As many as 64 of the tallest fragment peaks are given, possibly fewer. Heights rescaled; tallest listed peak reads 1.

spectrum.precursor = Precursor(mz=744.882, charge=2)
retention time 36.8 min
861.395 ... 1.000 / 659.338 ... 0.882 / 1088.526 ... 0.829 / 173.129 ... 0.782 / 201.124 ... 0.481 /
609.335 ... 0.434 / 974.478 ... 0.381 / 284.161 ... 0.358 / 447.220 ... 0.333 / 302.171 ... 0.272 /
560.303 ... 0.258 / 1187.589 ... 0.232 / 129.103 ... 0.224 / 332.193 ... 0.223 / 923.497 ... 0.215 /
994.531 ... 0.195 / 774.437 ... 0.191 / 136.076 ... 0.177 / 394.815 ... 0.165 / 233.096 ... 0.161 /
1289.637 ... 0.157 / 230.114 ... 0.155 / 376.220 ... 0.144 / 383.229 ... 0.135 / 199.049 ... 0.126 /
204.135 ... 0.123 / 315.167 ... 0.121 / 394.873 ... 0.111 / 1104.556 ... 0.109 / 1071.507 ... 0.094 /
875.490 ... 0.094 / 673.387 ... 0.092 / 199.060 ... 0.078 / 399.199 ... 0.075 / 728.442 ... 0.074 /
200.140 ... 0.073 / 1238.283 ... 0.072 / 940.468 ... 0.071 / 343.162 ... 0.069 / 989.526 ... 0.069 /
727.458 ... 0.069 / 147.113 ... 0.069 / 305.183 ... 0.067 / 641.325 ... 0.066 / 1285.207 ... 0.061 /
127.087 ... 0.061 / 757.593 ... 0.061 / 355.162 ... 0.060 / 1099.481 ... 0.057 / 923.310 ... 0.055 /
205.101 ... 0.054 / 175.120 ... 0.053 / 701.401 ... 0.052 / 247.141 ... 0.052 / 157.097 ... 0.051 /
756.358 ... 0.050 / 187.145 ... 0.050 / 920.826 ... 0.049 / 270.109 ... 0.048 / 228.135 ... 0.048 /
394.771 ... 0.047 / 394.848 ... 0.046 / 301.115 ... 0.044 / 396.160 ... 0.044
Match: TVTVNIDSPGEAGTK
Reliability: very strong, 98%
Other candidates: none found
Modified residues: none; Formula: C62H105N17O25; Theoretical neutral mass: 1487.7468 Da; Matched intensity: 59%; Bond coverage: 9 of 14; Observed mass: 1487.749 Da; Residues whose order the peaks leave open: T1-V2, D7-S8, P9-E11, G13-T14
Annotated peaks: [(147.113, "y1 +K"), (305.183, "y3 +GT"), (376.220, "y4 +A"), (659.338, "y7 +PGE"), (861.395, "y9 +DS"), (974.478, "y10 +I"), (1088.526, "y11 +N"), (1187.589, "y12 +V"), (201.124, "b2 +TV"), (302.171, "b3 +T"), (129.103, "y1-H2O"), (641.325, "y7-H2O"), (1071.507, "y11-NH3"), (284.161, "b3-H2O"), (383.229, "b4-H2O"), (173.129, "a2"), (200.140, "internal NI-CO"), (228.135, "internal NI"), (230.114, "internal AGT"), (315.167, "internal TVN"), (343.162, "internal NID"), (355.162, "internal PGEA")]

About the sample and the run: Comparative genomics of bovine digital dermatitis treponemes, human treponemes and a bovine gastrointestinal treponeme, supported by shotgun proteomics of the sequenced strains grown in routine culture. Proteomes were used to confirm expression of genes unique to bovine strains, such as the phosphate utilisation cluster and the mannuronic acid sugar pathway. The sample: organism: Treponema phagedenis; material: cell pellet. The peptides result from digestion with trypsin. Measurements were performed with Q Exactive as the instrument.